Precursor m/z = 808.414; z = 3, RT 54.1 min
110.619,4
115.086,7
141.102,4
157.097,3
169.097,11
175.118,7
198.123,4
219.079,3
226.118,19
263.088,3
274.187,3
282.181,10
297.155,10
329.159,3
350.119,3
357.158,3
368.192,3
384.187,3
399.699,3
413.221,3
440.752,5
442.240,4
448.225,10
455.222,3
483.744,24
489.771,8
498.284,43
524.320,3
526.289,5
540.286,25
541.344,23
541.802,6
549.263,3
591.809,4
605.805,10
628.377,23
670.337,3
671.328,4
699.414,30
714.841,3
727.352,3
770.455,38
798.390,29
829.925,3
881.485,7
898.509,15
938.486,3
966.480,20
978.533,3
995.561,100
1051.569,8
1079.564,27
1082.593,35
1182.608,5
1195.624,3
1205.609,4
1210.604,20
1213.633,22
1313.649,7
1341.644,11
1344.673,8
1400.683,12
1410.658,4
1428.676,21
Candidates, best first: {"GDRLPMGAPALMMSPQAASPGLVR": 0.99}
Chemical formula: C103H175N31O30S3
Monoisotopic mass: 2422.2283 Da
Intensity explained: 96%
Taxon: Glycine max
Residues the ladder does not order: G1-R3, P5-M6, P20-L22
Peak annotations:
110.619,4 unassigned
115.086,7 unassigned
141.102,4 internal-AP-CO
157.097,3 unassigned
169.097,11 internal-AP
175.118,7 y1
198.123,4 internal-PQ-CO
219.079,3 internal-MS
226.118,19 internal-PQ
263.088,3 internal-MM
274.187,3 y2
282.181,10 internal-PAL
297.155,10 internal-PQA
329.159,3 b3
350.119,3 internal-MMS
357.158,3 internal-PMGA
368.192,3 internal-PQAA
384.187,3 internal-SPQA
399.699,3 b8++
413.221,3 internal-PALM
440.752,5 y9-H2O++
442.240,4 b4
448.225,10 b9++
455.222,3 internal-PQAAS
483.744,24 b10++
489.771,8 y10-NH3++
498.284,43 y10++
524.320,3 y5-NH3
526.289,5 unassigned
540.286,25 b11++
541.344,23 y5
541.802,6 y11++
549.263,3 unassigned
591.809,4 unassigned
605.805,10 b12++
628.377,23 y6
670.337,3 b6
671.328,4 b13++
699.414,30 y7
714.841,3 b14++
727.352,3 b7
770.455,38 y8
798.390,29 b8
829.925,3 unassigned
881.485,7 y9-NH3
898.509,15 y9
938.486,3 a10
966.480,20 b10
978.533,3 y10-NH3
995.561,100 y10
1051.569,8 a11
1079.564,27 b11
1082.593,35 y11
1182.608,5 a12
1195.624,3 y12-H2O
1205.609,4 unassigned
1210.604,20 b12
1213.633,22 y12
1313.649,7 a13
1341.644,11 b13
1344.673,8 y13
1400.683,12 a14
1410.658,4 b14-H2O
1428.676,21 b14

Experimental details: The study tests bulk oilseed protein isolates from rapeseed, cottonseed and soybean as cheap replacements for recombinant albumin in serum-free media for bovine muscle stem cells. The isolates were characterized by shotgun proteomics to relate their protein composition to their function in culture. Experimental condition: organism: Glycine max; material: soybean protein isolate; extract: alkaline extraction, acid precipitation, soluble at pH 7.2, ultrafiltration 3 kDa. Digested with trypsin. Instrument: Orbitrap Exploris 480; fragmentation: HCD.